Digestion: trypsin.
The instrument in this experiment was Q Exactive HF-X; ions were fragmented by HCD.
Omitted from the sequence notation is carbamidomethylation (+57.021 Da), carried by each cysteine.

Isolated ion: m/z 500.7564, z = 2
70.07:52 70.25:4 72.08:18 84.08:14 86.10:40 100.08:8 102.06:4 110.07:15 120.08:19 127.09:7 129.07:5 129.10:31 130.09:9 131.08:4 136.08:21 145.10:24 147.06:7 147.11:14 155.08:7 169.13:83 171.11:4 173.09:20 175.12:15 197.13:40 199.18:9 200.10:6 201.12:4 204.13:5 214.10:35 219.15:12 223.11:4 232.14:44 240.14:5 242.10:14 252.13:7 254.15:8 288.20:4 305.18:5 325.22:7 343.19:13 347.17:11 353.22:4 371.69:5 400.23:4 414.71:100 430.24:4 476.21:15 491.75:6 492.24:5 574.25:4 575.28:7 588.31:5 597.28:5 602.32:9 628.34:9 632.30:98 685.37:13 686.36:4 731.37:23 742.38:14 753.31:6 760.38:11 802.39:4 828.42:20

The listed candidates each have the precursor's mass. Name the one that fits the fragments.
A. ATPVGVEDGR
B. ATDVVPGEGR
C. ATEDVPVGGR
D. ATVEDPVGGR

Which one? A, ATPVGVEDGR.

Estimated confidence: 99%
Assignments: y1 = 175.12, y2 = 232.14, y3 = 347.17, y4 = 476.21, y5 = 575.28, y6 = 632.30, y7 = 731.37, y8 = 828.42, y8²⁺ = 414.71, b2 = 173.09, b2-H2O = 155.08, b3-H2O = 252.13, a2 = 145.10, prec-H2O²⁺ = 491.75, prec-NH3²⁺ = 492.24, int. PV-CO = 169.13, int. PV = 197.13, int. PVG = 254.15, int. PVGV = 353.22, imm P = 70.07, imm V = 72.08, imm E = 102.06